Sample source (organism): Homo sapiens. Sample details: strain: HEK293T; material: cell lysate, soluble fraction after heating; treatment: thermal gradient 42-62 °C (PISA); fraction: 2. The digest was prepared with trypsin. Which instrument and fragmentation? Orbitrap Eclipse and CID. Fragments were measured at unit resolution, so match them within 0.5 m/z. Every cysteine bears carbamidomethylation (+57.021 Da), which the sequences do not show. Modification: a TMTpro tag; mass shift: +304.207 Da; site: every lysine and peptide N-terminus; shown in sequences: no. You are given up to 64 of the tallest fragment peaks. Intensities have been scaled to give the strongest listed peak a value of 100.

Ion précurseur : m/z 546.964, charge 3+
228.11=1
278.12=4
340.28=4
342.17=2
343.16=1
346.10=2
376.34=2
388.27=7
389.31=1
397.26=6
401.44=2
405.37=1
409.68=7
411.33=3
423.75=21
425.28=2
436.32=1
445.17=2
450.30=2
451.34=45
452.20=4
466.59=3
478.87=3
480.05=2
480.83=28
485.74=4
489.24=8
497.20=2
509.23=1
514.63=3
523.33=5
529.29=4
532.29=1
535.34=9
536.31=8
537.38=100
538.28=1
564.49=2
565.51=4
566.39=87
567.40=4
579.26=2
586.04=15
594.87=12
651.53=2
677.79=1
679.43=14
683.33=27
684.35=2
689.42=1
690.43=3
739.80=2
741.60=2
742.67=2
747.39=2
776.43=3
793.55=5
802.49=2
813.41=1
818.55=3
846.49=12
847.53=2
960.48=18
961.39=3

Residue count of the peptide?
A total of 8 residues.

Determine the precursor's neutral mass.
Using (m/z − 1.00728) × 3, the mass is 1637.870 Da.

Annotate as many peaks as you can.
451.34 y1+, 566.39 y2+, 679.43 y3+, 340.28 y3++, 793.55 y4+, 397.26 y4++, 478.87 y5++, 683.33 b3+, 846.49 b4+, 423.75 b4++, 960.48 b5+, 480.83 b5++, 537.38 b6++, 594.87 b7++, 776.43 y4-NH3+, 388.27 y4-H2O++, 586.04 b7-H2O++, 452.20 y1+ isotope, 567.40 y2+ isotope, 684.35 b3+ isotope, 847.53 b4+ isotope, 961.39 b5+ isotope

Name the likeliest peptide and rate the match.
ACFYNLDK
Probability correct: 0.99